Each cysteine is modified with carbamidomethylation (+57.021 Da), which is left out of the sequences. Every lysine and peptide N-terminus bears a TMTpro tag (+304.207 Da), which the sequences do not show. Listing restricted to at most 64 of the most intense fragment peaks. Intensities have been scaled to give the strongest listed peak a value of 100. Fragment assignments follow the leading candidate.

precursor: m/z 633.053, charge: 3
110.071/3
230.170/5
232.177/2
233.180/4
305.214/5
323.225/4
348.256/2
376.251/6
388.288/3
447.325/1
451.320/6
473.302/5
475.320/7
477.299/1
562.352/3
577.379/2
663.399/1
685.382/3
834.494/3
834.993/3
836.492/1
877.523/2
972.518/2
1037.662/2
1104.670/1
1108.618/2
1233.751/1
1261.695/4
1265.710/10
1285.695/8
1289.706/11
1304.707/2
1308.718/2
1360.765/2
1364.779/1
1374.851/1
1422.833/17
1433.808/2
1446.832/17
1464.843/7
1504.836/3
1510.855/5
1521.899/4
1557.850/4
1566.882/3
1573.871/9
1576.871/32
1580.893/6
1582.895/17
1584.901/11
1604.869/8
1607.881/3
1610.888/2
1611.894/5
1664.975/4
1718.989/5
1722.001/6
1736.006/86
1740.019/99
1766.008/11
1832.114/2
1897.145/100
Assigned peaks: 451.320 (y1 +K) | 685.382 (y3 +PD[Cation:Na]) | 663.399 (y6 2+ +AHK) | 1422.833 (y7 +P) | 1521.899 (y8 +V) | 376.251 (b1 +A) | 475.320 (b2 +V) | 1446.832 (b8) | 348.256 (a1) | 447.325 (a2) | 1897.145 (parent) | 110.071 (H immonium) | 305.214 (tag ion)
Putative peptide: AVPAHKPDK with a sodium ion in place of a proton (+21.982 Da) (unlocalised) [40%]

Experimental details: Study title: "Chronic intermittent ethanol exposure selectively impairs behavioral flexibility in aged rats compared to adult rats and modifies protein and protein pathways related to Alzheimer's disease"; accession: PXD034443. The biological source of the sample is Rattus norvegicus. Recorded for this sample: material: hippocampus; time: aged (70 weeks old at start); tmt mix: ethanol gavage and water gavage rats; fraction: 12. The digest was prepared with trypsin. Acquired on Q Exactive HF.